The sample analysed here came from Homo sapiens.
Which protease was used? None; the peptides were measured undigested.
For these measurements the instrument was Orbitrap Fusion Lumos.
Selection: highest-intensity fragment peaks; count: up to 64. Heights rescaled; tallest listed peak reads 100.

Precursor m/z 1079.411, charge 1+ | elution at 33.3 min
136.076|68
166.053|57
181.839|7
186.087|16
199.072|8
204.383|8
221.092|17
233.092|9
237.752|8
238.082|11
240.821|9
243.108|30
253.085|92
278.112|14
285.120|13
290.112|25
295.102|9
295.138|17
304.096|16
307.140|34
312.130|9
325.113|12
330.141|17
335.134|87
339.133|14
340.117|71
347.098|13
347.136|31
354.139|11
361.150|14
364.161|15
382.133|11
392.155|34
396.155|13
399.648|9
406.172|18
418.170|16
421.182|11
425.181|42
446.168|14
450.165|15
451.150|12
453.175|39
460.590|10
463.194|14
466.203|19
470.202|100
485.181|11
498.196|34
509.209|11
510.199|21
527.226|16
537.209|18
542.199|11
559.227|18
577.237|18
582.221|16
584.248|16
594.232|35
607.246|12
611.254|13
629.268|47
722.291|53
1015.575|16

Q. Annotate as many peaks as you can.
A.
166.053	y1+ +M[Oxidation]
253.085	y2+ +S
340.117	y3+ +S
582.221	y6+ +GGQ
221.092	b2+ +YG
278.112	b3+ +G
335.134	b4+ +G
498.196	b5+ +Y
450.165	y4-H2O+
537.209	b6-H2O+
594.232	b7-H2O+
722.291	b8-H2O+
307.140	a4+
470.202	a5+
243.108	internal-GGQ
330.141	internal-GGQS
406.172	internal-YGGQ
136.076	immonium Y

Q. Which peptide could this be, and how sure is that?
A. YGGGYGGQSSM[Oxidation] (99%)

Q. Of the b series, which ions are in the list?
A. b2, b3, b4 and b5.

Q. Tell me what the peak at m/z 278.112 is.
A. What appears at m/z 278.112 is b3+, namely the first 3 residues (YGG), charge 1+.